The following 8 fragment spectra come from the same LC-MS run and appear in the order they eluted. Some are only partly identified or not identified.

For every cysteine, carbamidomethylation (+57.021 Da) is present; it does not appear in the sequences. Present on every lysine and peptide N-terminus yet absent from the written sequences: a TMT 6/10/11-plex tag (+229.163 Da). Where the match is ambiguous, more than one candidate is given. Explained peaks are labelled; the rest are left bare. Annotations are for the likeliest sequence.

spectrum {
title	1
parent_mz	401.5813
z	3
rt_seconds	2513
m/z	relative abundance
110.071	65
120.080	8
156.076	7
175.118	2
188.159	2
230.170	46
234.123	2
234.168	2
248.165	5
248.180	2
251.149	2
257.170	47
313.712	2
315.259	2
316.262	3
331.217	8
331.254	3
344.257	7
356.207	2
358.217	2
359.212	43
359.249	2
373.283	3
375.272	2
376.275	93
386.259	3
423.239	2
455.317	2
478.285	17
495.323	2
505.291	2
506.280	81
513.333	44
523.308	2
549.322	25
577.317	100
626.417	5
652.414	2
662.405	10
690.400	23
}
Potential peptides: no reliable match

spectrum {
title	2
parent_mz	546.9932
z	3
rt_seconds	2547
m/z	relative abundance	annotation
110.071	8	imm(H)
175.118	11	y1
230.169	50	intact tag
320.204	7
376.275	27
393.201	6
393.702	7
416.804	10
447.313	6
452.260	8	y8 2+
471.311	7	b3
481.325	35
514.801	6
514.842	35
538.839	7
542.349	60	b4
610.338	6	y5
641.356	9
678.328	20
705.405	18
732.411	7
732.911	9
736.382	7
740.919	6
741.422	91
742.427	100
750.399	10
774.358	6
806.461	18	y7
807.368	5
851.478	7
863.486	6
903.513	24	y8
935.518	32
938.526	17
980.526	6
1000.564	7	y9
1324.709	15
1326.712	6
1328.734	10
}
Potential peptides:
  LAGAPPPPVHAINR 0.85

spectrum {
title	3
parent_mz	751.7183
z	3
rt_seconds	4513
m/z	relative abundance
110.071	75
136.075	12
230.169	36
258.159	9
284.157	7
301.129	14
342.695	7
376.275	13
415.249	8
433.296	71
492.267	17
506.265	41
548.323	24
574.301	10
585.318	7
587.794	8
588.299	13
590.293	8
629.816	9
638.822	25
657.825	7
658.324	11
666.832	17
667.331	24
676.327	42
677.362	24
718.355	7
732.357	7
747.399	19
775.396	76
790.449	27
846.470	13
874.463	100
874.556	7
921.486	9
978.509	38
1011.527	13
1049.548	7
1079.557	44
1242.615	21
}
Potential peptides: unidentified

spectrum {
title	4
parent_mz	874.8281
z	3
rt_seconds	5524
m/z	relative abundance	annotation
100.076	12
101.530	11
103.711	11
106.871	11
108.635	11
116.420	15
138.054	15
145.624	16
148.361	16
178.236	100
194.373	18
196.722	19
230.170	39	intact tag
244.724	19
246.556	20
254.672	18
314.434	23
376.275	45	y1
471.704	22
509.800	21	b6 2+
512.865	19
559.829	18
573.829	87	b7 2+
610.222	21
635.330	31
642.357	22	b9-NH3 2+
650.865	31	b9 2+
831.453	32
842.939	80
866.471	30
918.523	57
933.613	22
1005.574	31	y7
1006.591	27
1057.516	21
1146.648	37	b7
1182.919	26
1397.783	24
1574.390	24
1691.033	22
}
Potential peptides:
  KDSSAAQPGVAFSVDNTIK 0.85

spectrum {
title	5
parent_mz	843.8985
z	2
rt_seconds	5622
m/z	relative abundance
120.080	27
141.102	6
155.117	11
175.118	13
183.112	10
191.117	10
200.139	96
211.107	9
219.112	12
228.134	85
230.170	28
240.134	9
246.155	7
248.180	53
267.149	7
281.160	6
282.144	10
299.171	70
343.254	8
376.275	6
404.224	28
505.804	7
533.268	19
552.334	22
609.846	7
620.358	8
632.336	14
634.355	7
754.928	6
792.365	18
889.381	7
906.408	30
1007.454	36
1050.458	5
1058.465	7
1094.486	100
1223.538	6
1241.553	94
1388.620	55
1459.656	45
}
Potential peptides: no reliable match

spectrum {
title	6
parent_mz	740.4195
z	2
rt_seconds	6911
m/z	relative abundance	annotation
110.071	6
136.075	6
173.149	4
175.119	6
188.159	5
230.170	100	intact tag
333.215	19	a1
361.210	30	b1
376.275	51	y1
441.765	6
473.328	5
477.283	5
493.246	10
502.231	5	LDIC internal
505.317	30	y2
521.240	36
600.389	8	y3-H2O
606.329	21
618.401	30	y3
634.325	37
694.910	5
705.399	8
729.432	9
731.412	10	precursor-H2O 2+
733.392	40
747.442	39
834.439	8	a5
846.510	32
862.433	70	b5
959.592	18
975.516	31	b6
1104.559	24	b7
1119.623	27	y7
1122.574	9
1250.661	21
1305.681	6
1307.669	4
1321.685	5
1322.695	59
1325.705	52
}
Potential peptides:
  MLDICLEK 0.45

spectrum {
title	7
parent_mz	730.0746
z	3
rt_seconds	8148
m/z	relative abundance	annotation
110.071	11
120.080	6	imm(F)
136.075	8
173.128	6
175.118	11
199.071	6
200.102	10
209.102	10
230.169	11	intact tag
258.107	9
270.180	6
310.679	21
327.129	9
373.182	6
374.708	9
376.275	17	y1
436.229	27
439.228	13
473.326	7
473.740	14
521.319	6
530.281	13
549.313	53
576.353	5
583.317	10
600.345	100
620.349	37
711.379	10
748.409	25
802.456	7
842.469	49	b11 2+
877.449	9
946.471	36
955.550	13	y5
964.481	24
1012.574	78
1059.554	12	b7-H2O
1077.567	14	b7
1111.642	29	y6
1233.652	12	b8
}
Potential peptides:
  MNLFNLDRFRFEK 0.45

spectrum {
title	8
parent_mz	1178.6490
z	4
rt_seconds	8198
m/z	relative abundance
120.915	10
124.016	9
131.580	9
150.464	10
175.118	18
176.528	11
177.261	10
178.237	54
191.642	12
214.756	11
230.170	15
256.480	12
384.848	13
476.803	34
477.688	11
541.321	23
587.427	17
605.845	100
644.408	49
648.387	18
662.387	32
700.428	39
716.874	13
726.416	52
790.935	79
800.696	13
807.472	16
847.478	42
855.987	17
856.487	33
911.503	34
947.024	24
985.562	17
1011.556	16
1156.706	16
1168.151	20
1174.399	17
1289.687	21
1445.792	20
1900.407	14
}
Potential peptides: unassigned

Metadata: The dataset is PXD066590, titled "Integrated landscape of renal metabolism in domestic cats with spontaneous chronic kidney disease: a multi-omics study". The biological material was derived from Felis catus. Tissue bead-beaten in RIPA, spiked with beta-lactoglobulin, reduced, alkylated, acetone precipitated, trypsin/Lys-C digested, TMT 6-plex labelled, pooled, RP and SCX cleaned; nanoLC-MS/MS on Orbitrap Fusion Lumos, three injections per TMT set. The sample: material: kidney cortex. The peptides come from proteins digested with trypsin. MS used: Orbitrap Fusion Lumos.